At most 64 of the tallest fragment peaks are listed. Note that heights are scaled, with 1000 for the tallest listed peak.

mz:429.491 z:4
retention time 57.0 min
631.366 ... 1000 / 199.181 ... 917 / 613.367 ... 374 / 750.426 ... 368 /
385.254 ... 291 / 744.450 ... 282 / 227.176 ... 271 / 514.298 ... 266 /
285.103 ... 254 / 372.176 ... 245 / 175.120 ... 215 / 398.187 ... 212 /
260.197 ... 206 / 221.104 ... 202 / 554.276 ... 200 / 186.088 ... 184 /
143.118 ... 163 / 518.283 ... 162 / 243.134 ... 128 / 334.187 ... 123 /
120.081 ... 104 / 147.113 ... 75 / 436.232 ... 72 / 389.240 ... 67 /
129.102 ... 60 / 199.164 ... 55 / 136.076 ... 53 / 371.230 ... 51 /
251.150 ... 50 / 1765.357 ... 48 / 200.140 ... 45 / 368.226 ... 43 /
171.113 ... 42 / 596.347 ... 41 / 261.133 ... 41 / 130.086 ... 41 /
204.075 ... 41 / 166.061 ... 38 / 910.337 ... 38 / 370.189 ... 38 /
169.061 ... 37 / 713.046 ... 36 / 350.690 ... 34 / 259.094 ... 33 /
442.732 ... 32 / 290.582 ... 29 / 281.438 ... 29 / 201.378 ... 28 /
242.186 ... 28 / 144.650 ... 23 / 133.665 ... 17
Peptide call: M(ox)HLVGLANIHVEPLR, probability 0.99
Calculated mass: 1713.9348 Da
Precursor neutral mass: 1713.935 Da
Order taken from the database: M1-H2, V4-G5, A7-I9, P13-L14
Annotation: y1 (175.120) | y3 (385.254) | y4 (514.298) | y5 (613.367) | y6 (750.426) | b2 (285.103) | b3 (398.187) | b5 (554.276) | b6^2 (334.187) | y3-NH3 (368.226) | y5-NH3 (596.347) | b2-CH4SO (221.104) | a3 (370.189) | ANIH internal (436.232)

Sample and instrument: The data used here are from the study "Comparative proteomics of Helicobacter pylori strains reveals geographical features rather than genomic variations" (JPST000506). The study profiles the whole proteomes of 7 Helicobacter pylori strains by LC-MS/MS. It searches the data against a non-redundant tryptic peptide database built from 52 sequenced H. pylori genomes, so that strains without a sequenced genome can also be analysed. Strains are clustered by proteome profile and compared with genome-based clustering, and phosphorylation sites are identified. Sample conditions: organism: Helicobacter pylori. Proteins were cut into peptides with trypsin.